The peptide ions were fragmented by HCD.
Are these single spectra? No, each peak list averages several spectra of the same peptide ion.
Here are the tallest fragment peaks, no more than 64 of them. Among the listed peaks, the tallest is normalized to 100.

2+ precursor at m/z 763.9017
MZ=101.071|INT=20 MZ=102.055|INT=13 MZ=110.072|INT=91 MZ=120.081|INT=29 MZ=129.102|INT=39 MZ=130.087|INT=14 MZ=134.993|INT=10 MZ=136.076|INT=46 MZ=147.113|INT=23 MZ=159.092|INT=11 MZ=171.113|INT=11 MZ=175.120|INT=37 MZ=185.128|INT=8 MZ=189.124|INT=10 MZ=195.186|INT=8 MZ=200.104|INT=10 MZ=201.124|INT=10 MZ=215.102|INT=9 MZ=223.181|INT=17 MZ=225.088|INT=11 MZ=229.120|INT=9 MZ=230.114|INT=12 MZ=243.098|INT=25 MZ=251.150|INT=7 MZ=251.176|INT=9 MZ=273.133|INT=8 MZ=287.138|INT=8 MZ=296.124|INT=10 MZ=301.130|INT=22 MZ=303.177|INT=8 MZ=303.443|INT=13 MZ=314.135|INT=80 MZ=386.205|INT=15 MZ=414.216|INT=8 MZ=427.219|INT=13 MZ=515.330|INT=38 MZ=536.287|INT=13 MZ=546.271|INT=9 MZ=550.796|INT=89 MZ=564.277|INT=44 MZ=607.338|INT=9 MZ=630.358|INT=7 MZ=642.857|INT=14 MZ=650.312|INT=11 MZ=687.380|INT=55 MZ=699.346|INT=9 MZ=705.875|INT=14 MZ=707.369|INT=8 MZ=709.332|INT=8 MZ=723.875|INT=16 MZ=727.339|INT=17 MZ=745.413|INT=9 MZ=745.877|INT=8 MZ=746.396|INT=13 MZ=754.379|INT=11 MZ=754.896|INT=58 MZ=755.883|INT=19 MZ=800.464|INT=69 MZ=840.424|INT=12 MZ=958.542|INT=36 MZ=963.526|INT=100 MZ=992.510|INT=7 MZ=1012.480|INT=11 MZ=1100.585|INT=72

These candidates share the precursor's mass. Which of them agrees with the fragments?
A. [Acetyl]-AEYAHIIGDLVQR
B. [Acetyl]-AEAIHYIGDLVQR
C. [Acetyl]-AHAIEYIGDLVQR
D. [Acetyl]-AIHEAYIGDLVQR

B, namely [Acetyl]-AEAIHYIGDLVQR. Count of matched b and y ions: 12 for A, 18 for B, 12 for C and 12 for D.

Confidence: very strong
Assigned peaks: 101.071 Imm-Q | 102.055 Imm-E | 110.072 Imm-H | 136.076 Imm-Y | 171.113 int. IG | 175.120 y1 | 185.128 int. AI | 201.124 int. DL-CO | 215.102 a2 | 225.088 b2-H2O | 229.120 int. DL | 243.098 b2 | 251.150 int. IH | 273.133 int. HY-CO | 296.124 b3-H2O | 301.130 int. HY | 303.177 y2 | 314.135 b3 | 414.216 int. IHY | 427.219 b4 | 515.330 y4 | 536.287 a5 | 546.271 b5-H2O | 550.796 y9 2+ | 564.277 b5 | 607.338 y10 2+ | 630.358 y5 | 642.857 y11 2+ | 687.380 y6 | 699.346 a6 | 709.332 b6-H2O | 727.339 b6 | 754.896 parent-H2O 2+ | 800.464 y7 | 840.424 b7 | 963.526 y8 | 1012.480 b9 | 1100.585 y9